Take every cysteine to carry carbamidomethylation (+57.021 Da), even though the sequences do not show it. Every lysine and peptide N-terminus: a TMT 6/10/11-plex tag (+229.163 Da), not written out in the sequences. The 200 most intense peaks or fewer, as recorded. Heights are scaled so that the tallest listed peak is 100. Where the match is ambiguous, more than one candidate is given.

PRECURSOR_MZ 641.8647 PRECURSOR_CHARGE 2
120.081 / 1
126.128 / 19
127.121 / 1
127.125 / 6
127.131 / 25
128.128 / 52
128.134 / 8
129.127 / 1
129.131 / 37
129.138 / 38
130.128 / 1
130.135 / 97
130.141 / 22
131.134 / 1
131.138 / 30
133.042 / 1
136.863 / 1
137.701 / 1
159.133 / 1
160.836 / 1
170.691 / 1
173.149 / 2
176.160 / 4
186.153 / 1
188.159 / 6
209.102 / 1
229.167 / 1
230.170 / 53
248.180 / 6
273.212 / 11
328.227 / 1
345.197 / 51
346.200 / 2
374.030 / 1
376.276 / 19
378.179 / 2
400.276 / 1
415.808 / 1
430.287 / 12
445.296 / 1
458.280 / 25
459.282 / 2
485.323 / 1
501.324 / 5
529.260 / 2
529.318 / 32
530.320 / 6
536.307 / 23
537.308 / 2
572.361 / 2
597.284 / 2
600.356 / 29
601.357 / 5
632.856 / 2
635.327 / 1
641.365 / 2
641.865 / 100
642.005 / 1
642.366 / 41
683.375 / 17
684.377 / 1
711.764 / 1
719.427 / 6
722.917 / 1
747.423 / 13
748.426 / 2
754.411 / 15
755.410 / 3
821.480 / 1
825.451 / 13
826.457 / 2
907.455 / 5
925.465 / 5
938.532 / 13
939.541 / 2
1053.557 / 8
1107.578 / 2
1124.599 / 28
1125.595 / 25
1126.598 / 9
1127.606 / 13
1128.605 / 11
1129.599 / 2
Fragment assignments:
y1 +K 376.276
y2 +C 536.307
y3 +F 683.375
y4 +A 754.411
y5 +A 825.451
y6 +L 938.532
b1 +D 345.197
b2 +L 458.280
b3 +A 529.318
b4 +A 600.356
b5 +F 747.423
b6 +C 907.455
a2 430.287
a3 501.324
a4 572.361
a5 719.427
parent-H2O^2+ 632.856
parent^2+ 641.865
imm(F) 120.081
imm(C(cam)) 133.042
whole tag 230.170
reporter 126.128
reporter 127.121
reporter 127.125
reporter 127.131
reporter 128.128
reporter 128.134
reporter 129.127
reporter 129.131
reporter 129.138
reporter 130.128
reporter 130.135
reporter 130.141
reporter 131.134
reporter 131.138
b1 iso1 346.200
b2 iso1 459.282
b3 iso1 530.320
y2 iso1 537.308
b4 iso1 601.357
parent^2+ iso1 642.366
y3 iso1 684.377
b5 iso1 748.426
y4 iso1 755.410
y5 iso1 826.457
y6 iso1 939.541
Possible sequences:
#1 DLAAFCK - 0.99
Chemical formula: C52[13C]8H97N11[15N]2O15S
Monoisotopic mass: 1281.7157 Da
Mass error: -0.7 ppm
Matched intensity: 84%
Bond coverage: 6 of 6
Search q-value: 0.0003

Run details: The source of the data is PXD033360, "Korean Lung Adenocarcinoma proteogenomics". Species sampled: Homo sapiens. Sample conditions: material: lung tissue; clinical group: never-smoker lung adenocarcinoma without EGFR or ALK alteration; extract: tryptic peptides, high-pH reversed-phase fraction, global proteome; fraction: 11. Enzymatic digestion was performed using trypsin. Note that the data were acquired on Q Exactive with HCD fragmentation.